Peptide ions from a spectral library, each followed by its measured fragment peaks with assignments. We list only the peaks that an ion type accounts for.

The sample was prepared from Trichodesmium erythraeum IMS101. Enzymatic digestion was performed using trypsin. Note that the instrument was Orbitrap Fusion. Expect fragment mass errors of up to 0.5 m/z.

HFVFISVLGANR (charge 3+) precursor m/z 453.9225
417.16  100 y4
530.21  55 y5
285.12  30 b2
713.28  22 b6-H2O
384.14  21 b3
366.10  20 b6++ or b3-H2O
418.13  19 y4 isotope
175.06  14 y1
272.09  11 y2-NH3
716.34  11 y7
714.27  10 b6-H2O isotope
503.16  9 a4
257.03  9 a2
629.29  9 y6
360.17  9 y3
385.10  7 b3 isotope
400.12  7 y4-NH3
731.30  7 b6
343.14  7 y3-NH3
644.28  6 b5
645.31  3 b5 isotope
356.14  3 a3
Assignment confidence: almost certain

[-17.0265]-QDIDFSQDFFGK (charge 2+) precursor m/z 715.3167
455.09  100 b4
828.27  82 y7
613.24  79 y5
351.17  56 y3
312.10  49 a3
204.06  47 y2
147.08  43 y1
498.24  40 y4
829.29  29 y7 isotope
614.22  28 y5 isotope
199.10  27 a2
340.11  26 b3
975.34  25 y8
724.29  21 y6-NH3
Assignment confidence: almost certain

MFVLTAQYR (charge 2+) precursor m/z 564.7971
751.28  100 y6
251.10  84 a2
850.36  83 y7
279.06  67 b2
638.28  64 y5
851.36  35 y7 isotope
537.16  22 y4
639.21  19 y5 isotope
997.45  15 y8
175.10  14 y1
378.12  12 b3
158.10  9 y1-NH3
157.10  7 y1-H2O
136.08  7 immonium Y
321.04  6 y2-NH3
538.19  6 y4 isotope
466.15  6 y3
449.17  6 y3-NH3
621.22  5 y5-NH3
734.23  5 y6-NH3
832.34  5 y7-H2O
338.09  4 y2
Assignment confidence: almost certain

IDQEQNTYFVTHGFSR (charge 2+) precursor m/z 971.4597
914.78  100 y15++
785.35  40 y7-H2O
719.75  38 y12-H2O++
603.14  30 y5
704.34  30 y6
803.30  26 y7
829.40  20 b7
1113.48  17 y9
135.96  16 immonium Y
466.05  15 y4
357.15  15 b3
1328.37  14 y11
786.40  14 y7-H2O isotope
950.38  13 y8
1329.50  13 y11 isotope
728.38  13 b6
804.41  13 y7 isotope
Assignment confidence: almost certain

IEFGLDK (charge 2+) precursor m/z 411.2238
262.07  100 y2
579.22  74 y5
147.13  68 y1
215.11  59 a2
432.17  52 y4
243.07  43 b2
375.16  33 y3
708.33  26 y6
691.25  23 y6-NH3
Assignment confidence: almost certain